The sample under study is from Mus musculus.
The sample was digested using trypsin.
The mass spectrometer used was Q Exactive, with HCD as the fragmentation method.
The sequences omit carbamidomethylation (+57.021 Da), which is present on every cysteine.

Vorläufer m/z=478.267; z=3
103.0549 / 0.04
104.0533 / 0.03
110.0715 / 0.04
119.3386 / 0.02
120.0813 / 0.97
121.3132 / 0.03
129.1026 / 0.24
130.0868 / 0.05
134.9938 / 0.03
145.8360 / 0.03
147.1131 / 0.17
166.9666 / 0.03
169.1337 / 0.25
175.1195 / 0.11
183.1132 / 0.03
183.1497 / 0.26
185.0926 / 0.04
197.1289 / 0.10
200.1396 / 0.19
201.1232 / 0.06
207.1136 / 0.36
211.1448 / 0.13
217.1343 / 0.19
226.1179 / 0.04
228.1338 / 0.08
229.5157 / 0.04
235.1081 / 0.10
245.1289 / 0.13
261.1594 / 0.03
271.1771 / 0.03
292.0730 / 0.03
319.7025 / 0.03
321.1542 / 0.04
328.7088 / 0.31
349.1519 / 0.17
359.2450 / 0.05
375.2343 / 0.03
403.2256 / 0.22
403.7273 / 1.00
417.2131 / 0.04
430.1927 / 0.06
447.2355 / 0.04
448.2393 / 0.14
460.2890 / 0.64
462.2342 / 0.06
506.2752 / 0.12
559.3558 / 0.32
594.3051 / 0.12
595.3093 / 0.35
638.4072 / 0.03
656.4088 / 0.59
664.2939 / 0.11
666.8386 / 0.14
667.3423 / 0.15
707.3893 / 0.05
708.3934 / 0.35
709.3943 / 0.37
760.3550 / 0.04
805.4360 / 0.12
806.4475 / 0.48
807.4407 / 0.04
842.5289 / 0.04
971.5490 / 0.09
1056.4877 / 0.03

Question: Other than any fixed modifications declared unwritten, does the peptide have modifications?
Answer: No.

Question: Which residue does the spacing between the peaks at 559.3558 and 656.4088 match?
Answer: Gap of 97.0530 observed, consistent with residue mass 97.0528 for proline (P).

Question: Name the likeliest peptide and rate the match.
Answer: SFNISDIPVTAIR
Confidence in the match: 0.99
Other possibilities: -

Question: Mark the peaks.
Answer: Imm-F 120.0813 | y1 175.1195 | a2 207.1136 | b2 235.1081 | y2-NH3 271.1771 | y6-H2O(2+) 319.7025 | a3 321.1542 | y6(2+) 328.7088 | b3 349.1519 | y3 359.2450 | int. NISD 430.1927 | y4 460.2890 | b4 462.2342 | y5 559.3558 | y6-H2O 638.4072 | y6 656.4088 | b6 664.2939 | b7-NH3 760.3550 | y9 971.5490

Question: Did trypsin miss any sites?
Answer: Missed cleavages: none.

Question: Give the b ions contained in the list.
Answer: b2, b3, b4 and b6.